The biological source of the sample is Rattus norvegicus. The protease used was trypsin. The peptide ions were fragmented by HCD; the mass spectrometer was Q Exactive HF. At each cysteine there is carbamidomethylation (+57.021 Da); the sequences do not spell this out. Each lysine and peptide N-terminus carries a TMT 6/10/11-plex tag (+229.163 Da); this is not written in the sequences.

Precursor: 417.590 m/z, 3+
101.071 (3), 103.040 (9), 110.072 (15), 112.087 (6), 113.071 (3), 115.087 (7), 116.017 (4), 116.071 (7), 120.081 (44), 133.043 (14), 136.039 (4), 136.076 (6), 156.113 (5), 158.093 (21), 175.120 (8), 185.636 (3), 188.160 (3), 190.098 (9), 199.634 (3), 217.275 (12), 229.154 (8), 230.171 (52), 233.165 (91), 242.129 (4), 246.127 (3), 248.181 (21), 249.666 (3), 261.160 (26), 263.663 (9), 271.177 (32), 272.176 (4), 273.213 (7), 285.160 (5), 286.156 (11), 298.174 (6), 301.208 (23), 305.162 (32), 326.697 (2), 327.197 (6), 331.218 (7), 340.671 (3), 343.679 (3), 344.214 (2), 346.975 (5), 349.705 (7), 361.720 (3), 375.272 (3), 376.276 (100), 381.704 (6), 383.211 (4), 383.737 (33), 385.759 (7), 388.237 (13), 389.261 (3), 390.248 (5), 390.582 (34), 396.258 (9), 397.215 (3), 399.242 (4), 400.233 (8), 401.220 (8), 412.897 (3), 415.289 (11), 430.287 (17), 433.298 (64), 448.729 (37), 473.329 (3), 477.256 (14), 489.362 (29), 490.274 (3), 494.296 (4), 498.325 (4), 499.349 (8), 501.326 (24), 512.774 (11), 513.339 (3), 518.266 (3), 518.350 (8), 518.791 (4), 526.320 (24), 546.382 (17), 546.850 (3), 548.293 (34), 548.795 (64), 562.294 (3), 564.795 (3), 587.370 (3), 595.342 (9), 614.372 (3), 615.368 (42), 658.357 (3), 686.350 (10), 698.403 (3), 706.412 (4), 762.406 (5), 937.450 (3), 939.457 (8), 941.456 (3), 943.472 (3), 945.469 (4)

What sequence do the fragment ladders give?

The 3+ precursor at m/z 417.590 corresponds to a neutral mass of 1249.748 Da.

Stepping through the b ions from the N-terminus, beginning from a proton (1.007):
b1 331.218: +330.211 = T with the terminal +229.16
b2 430.287: +99.069 = V
b3 501.326: +71.039 = A
b4 615.368: +114.042 = N
b5 762.406: +147.038 = M(+15.99)
From the final b ion to the full peptide (MH+, water subtracted): 470.34 = a gap that could be K(+229.16) + L/I

Together the steps give TVANM[+15.9949][gap 470.34], with each open stretch written as its mass.

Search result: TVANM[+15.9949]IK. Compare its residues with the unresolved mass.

470.34: IK[+229.1629], 470.342 by calculation
The peptide's calculated mass is 1249.747 Da.

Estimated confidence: 99%
Explained peaks: 230.171 = tag ion; 331.218 = b(1); 376.276 = y(1); 396.258 = prec-CH4SO 3+; 430.287 = b(2); 473.329 = a(3); 489.362 = y(2); 501.326 = b(3); 587.370 = a(4); 615.368 = b(4); 698.403 = b(5)-CH4SO; 762.406 = b(5)